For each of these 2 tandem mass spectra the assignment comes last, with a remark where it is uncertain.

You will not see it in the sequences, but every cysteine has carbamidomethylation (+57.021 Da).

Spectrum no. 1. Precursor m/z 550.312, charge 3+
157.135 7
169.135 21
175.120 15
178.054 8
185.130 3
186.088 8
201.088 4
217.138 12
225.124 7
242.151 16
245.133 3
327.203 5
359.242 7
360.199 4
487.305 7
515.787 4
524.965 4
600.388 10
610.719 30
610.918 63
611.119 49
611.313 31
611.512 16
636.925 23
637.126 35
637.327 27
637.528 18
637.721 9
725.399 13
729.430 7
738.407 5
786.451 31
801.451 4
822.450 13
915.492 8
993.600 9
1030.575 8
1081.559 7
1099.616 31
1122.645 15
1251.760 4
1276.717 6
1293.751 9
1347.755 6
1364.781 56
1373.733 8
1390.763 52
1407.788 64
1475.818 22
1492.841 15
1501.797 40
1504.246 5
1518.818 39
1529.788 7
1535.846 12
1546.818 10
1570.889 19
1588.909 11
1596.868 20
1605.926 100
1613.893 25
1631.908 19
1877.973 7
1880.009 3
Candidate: LQNK(carb)EHVIEALRR
Posterior probability: 80%
Alternatives: -
Interpreted peaks: 175.12 (y1 +R), 993.60 (y8), 1122.65 (y9 +E), 1293.75 (y10 +K(carb)), 1407.79 (y11 +N), 1535.85 (y12 +Q), 242.15 (b2 +LQ), 1276.72 (y10-NH3), 1390.76 (y11-NH3), 1518.82 (y12-NH3), 225.12 (b2-NH3)

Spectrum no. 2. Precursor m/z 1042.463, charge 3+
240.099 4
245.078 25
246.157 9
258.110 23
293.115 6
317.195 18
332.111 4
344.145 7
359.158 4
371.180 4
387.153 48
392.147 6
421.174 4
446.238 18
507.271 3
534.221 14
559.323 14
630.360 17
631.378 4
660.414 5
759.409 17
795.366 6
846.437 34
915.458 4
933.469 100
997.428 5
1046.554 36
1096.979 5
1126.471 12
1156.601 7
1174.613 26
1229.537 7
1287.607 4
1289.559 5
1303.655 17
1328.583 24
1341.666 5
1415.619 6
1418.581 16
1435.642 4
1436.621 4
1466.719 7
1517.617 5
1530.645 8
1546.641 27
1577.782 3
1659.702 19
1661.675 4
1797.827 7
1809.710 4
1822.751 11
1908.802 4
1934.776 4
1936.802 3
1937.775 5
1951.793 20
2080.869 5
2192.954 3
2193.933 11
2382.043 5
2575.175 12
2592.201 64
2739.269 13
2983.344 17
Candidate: (carb)-VDEFPLCGHMVSDEYEQLSSEALEAAR
Posterior probability: 80%
Alternatives: -
Interpreted peaks: 246.16 (y2 +AR), 317.20 (y3 +A), 446.24 (y4 +E), 559.32 (y5 +L), 630.36 (y6 +A), 759.41 (y7 +E), 846.44 (y8 +S), 933.47 (y9 +S), 1046.55 (y10 +L), 1174.61 (y11 +Q), 1303.66 (y12 +E), 1466.72 (y13 +Y), 1797.83 (y16 +SDE), 2382.04 (y21), 2592.20 (y23 +PL), 2739.27 (y24 +F), 2983.34 (y26 +DE), 258.11 (b2 +(carb)-VD), 387.15 (b3 +E), 534.22 (b4 +F), 1328.58 (b11), 1415.62 (b12 +S), 1530.65 (b13 +D), 1659.70 (b14 +E), 1822.75 (b15 +Y), 1951.79 (b16 +E), 2192.95 (b18 +QL), 1096.98 (b18++), 915.46 (y9-H2O), 1156.60 (y11-H2O), 2575.18 (y23-NH3), 240.10 (b2-H2O), 359.16 (a3), 245.08 (int DE), 293.12 (int EY), 332.11 (int SDE), 371.18 (int PLC), 392.15 (int DEF), 421.17 (int YEQ)

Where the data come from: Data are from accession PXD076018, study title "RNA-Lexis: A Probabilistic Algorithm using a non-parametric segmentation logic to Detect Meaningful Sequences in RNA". The material is from Homo sapiens. The proteins had been digested by trypsin. The data come from Orbitrap Exploris 480. Peaks come from MaxQuant's processed lists, in which most multiply charged fragments are given as 1+.